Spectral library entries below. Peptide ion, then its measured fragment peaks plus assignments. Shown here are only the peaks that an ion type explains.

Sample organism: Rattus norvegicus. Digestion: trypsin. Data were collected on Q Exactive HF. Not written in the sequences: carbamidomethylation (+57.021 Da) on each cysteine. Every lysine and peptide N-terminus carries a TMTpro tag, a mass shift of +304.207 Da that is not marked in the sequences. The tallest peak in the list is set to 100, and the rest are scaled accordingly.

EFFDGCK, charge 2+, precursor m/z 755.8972
120.081 4 imm(F)
305.214 18 whole tag
406.262 8 a1
434.257 26 b1
451.320 24 y1
553.331 6 a2
581.326 13 b2
611.351 6 y2
668.372 45 y3
700.400 5 a3
728.394 11 b3
783.399 15 y4
843.420 44 b4
900.441 7 b5
930.467 12 y5
1032.478 5 a6
1060.472 7 b6
1077.537 15 y6
1510.784 100 precursor
Chance of being right: 0.99

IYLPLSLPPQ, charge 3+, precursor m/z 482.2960
136.076 27 imm(Y)
147.076 14 y1
167.118 2 int(PP-CO)
183.149 9 int(LP-CO)
195.113 5 int(PP)
201.123 2 int(LS)
211.144 7 int(LP)
226.118 1 y2-H2O
227.103 4 y2-NH3
244.129 47 y2
280.165 19 int(PLS-H2O)
298.176 13 int(PLS)
305.214 9 whole tag
308.197 3 int(LPP)
323.171 1 y3-H2O
324.155 4 y3-NH3
341.182 79 y3
390.303 16 a1
395.229 5 int(SLPP)
411.260 14 int(LPLS)
418.298 67 b1
454.266 1 y4
508.312 12 int(PLSLP)
553.367 12 a2
581.361 100 b2
666.451 7 a3
694.445 54 b3
751.435 1 y7
791.498 2 b4
904.582 1 b5
973.604 6 b6-H2O
991.615 2 b6
Chance of being right: 0.99